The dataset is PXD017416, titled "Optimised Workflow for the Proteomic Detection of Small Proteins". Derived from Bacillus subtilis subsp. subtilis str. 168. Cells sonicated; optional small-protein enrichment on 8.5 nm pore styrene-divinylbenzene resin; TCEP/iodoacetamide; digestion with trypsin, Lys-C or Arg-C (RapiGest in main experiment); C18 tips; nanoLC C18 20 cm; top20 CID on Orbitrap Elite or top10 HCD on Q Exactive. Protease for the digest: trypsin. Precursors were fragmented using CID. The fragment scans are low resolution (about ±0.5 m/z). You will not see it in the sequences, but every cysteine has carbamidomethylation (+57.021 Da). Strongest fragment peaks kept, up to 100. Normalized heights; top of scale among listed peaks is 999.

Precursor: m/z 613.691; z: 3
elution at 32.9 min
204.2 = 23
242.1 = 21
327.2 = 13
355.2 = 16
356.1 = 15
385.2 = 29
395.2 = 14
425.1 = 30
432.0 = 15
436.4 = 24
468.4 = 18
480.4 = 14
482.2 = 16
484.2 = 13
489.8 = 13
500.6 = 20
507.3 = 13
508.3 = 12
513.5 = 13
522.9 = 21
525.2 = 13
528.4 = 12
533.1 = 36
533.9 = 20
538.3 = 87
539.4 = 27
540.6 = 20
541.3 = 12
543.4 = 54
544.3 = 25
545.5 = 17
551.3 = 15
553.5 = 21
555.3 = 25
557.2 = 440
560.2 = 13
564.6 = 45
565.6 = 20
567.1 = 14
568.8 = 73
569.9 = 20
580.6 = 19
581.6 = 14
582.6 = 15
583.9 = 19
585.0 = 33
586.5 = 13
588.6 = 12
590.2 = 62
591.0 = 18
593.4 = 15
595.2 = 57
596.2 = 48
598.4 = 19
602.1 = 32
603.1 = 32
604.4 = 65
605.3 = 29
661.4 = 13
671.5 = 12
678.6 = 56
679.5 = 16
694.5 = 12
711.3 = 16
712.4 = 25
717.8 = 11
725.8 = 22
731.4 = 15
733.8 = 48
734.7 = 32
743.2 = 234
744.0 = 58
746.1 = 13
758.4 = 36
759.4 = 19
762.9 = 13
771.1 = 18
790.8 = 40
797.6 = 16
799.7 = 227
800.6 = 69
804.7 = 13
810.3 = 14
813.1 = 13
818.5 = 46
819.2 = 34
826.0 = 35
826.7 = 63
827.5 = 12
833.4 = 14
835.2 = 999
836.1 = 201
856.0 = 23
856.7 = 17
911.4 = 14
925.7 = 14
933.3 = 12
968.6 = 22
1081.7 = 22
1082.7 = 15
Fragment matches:
204.2 → y_2 +GK
543.4 → y_5 +PIE
758.4 → y_7 +SK
436.4 → y_8 2+ +I
678.6 → y_12 2+
743.2 → y_13 2+ +E
799.7 → y_14 2+ +I
835.2 → y_15 2+ +A
557.2 → y_15 3+
242.1 → b_3 +AVA
968.6 → b_9
1081.7 → b_10 +I
585.0 → b_11 2+ +S
818.5 → b_15 2+
544.3 → y_5 M+1
759.4 → y_7 M+1
1082.7 → b_10 M+1
Peptide: AVAIENLKEISKPIEGK (very high, 99%)
Elemental formula: C82H143N21O26
Theoretical neutral mass: 1838.0513 Da
Explained intensity: 51%
Observed mass: 1838.051 Da
Peptide ends: one end was not made by the enzyme